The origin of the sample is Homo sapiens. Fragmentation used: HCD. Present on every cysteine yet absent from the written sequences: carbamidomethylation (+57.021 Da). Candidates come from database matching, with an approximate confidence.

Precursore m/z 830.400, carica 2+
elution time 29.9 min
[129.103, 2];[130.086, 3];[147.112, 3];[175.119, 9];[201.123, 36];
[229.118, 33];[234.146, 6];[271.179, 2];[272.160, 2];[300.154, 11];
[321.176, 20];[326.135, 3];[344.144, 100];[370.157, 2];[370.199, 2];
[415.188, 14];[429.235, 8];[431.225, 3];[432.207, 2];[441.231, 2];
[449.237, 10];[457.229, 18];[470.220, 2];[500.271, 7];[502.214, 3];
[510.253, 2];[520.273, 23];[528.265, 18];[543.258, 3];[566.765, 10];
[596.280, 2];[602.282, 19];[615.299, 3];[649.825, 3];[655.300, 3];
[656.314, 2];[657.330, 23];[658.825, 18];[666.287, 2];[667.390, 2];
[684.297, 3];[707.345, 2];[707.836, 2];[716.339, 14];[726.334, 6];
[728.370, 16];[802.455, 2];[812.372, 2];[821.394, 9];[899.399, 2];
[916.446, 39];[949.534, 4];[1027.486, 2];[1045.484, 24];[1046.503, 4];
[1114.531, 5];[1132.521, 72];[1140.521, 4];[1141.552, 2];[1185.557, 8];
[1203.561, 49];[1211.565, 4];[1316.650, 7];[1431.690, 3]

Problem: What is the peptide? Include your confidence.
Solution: DLDLASESTAHAQSSK
Chance of being right: 0.90

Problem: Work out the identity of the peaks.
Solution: 129.103 (y1-H2O), 130.086 (y1-NH3), 147.112 (y1), 201.123 (a2), 229.118 (b2), 234.146 (y2), 272.160 (internal-LAS), 300.154 (internal-DLA), 321.176 (y3), 326.135 (b3-H2O), 344.144 (b3), 429.235 (a4), 431.225 (y4-H2O), 432.207 (y4-NH3), 449.237 (y4), 457.229 (b4), 500.271 (a5), 510.253 (b5-H2O), 520.273 (y5), 528.265 (b5), 566.765 (y11++), 602.282 (y12++), 615.299 (b6), 649.825 (y13-H2O++), 657.330 (y6), 658.825 (y13++), 716.339 (y14++), 726.334 (b7-H2O), 728.370 (y7), 821.394 (precursor-H2O++), 916.446 (y9), 1027.486 (y10-H2O), 1045.484 (y10), 1132.521 (y11), 1140.521 (b11), 1185.557 (y12-H2O), 1203.561 (y12), 1211.565 (b12), 1316.650 (y13)

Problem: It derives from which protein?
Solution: Scaffold attachment factor B1 (SAFB, Q15424), residues 270 to 285; it is shared, with other genes numbering 1.

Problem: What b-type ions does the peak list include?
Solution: b2, b3, b4, b5, b6, b11 and b12.

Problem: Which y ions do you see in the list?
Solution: y1, y2, y3, y4, y5, y6, y7, y9, y10, y11, y12, y13 and y14.

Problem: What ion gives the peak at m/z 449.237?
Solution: It is y4 at m/z 449.237: the last 4 residues (QSSK), charge 1+.